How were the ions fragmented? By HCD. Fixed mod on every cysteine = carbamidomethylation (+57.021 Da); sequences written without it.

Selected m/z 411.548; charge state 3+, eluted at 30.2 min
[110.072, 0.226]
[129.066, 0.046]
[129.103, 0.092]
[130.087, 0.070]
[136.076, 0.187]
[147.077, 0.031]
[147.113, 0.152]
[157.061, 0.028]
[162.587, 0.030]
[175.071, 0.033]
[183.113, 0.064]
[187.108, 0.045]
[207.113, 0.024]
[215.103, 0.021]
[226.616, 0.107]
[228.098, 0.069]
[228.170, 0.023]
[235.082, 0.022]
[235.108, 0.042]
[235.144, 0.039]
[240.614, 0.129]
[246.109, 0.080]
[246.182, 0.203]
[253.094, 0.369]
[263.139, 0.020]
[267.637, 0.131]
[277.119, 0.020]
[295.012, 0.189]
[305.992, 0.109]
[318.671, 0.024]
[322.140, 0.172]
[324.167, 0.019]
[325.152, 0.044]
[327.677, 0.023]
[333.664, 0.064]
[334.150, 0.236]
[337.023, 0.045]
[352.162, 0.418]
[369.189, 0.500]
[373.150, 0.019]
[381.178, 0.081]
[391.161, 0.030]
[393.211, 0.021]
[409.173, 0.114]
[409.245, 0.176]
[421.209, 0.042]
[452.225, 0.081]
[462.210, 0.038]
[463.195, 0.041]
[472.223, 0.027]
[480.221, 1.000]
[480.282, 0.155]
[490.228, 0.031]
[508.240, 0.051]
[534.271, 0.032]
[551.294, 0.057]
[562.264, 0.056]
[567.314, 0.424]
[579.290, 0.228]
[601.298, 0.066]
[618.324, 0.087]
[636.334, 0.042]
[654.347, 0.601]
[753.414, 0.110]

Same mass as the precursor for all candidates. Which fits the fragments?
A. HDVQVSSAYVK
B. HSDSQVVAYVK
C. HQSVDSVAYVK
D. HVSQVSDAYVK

Answer A: HDVQVSSAYVK.

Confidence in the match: 0.99
Fragment matches:
- 147.113: y1
- 246.182: y2
- 409.245: y3
- 480.282: y4
- 567.314: y5
- 654.347: y6
- 327.677: y6^2
- 753.414: y7
- 253.094: b2
- 352.162: b3
- 480.221: b4
- 240.614: b4^2
- 579.290: b5
- 333.664: b6^2
- 129.103: y1-H2O
- 130.087: y1-NH3
- 228.170: y2-H2O
- 636.334: y6-H2O
- 318.671: y6-H2O^2
- 235.082: b2-H2O
- 334.150: b3-H2O
- 462.210: b4-H2O
- 463.195: b4-NH3
- 562.264: b5-NH3
- 325.152: b6-NH3^2
- 324.167: a3
- 452.225: a4
- 551.294: a5
- 147.077: int(SS-CO)
- 157.061: int(SS-H2O)
- 175.071: int(SS)
- 187.108: int(VS)
- 207.113: int(AY-CO)
- 215.103: int(DV)
- 228.098: int(SSA-H2O)
- 235.108: int(AY)
- 235.144: int(YV-CO)
- 246.109: int(SSA)
- 263.139: int(YV)
- 322.140: int(SAY)
- 409.173: int(SSAY)
- 421.209: int(SAYV)
- 110.072: H immonium
- 136.076: Y immonium